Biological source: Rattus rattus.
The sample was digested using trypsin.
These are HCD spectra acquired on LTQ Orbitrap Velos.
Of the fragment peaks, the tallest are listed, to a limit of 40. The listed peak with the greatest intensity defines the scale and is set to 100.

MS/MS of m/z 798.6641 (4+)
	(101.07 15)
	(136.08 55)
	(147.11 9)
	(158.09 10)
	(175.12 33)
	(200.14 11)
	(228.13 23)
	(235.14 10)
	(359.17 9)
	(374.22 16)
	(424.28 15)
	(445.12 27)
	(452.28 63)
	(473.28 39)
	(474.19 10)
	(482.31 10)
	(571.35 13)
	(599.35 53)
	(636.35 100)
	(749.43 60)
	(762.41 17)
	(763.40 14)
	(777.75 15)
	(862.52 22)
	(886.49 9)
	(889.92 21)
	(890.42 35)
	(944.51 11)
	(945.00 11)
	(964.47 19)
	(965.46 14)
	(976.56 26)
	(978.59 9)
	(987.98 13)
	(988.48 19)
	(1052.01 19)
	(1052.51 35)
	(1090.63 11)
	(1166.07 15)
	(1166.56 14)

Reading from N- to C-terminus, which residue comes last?
Arginine (R)

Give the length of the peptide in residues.
Peptide length = 24 residues.

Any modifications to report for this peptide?
Yes, it carries an iTRAQ 8-plex tag on the N-terminus.

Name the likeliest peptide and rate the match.
[iTRAQ8plex]-FFYSDQNVDSRDPVQLNLLYVQAR
Estimated probability: 0.99
Other candidates: none

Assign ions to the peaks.
  101.07 immonium Q
  136.08 immonium Y
  158.09 y1-NH3
  175.12 y1
  200.14 int VQ-CO
  228.13 int VQ
  359.17 int DSR
  374.22 y3
  424.28 a1
  452.28 b1
  473.28 y4
  474.19 int DSRD
  571.35 a2
  599.35 b2
  636.35 y5
  749.43 y6
  762.41 b3
  763.40 b3 isotope
  862.52 y7
  886.49 y15²⁺
  889.92 b12²⁺
  890.42 b12²⁺ isotope
  964.47 b5
  965.46 b5 isotope
  976.56 y8
  987.98 b14²⁺
  988.48 b14²⁺ isotope
  1052.01 b15²⁺
  1052.51 b15²⁺ isotope